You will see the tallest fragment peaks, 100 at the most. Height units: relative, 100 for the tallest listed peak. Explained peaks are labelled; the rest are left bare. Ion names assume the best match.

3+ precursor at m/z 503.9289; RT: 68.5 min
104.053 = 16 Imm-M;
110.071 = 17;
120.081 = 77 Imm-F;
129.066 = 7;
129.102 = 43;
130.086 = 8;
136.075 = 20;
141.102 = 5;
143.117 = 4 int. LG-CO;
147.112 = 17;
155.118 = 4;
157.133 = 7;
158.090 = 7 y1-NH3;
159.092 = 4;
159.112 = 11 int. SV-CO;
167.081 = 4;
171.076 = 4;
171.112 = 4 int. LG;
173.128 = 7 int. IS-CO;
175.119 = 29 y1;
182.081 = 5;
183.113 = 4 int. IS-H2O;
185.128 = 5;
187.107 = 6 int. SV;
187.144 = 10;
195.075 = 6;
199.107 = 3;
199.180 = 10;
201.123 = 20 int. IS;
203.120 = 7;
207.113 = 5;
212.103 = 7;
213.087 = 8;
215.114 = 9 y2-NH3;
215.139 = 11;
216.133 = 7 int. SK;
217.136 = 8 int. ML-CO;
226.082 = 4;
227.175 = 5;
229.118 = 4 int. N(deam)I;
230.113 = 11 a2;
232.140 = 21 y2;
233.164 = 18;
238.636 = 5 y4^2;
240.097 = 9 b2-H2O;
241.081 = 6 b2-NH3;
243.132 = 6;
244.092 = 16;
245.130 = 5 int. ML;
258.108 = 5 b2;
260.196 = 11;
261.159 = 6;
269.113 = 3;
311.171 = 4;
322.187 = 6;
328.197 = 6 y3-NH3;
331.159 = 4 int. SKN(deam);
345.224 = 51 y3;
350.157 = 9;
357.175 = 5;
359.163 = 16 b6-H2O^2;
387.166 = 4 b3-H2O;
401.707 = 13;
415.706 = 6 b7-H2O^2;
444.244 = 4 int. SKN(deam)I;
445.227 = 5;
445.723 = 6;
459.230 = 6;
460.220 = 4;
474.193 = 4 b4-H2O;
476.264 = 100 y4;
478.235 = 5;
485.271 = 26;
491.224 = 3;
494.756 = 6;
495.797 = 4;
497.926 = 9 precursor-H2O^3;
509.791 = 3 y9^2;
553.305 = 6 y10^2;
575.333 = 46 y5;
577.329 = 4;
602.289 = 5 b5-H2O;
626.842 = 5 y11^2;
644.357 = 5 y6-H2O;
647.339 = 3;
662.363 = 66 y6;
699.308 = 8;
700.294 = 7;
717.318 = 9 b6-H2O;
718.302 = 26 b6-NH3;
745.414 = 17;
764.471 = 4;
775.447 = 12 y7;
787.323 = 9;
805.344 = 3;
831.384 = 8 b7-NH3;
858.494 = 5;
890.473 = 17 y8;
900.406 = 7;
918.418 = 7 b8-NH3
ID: QEFSKN(deam)ISVMLGR
Confidence: 0.99
Other candidates: none
Modified residues: deamidation on N6
Chemical formula: C65H108N18O21S
Precursor mass error: -0.6 ppm
Intensity explained: 60%
Backbone bonds with an ion: 11 of 12
From protein: Olfactomedin-like protein 1 (OLFML1, Q6UWY5)
Position in protein: 61-73
Residues the ladder does not order: Q1-E2

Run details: Sample: Homo sapiens. Conditions of this sample: material: lung tissue; clinical group: adjacent non-malignant lung tissue; method: nanoLC-MS/MS, Q Exactive Plus, data-dependent, label-free. Frag. method: HCD.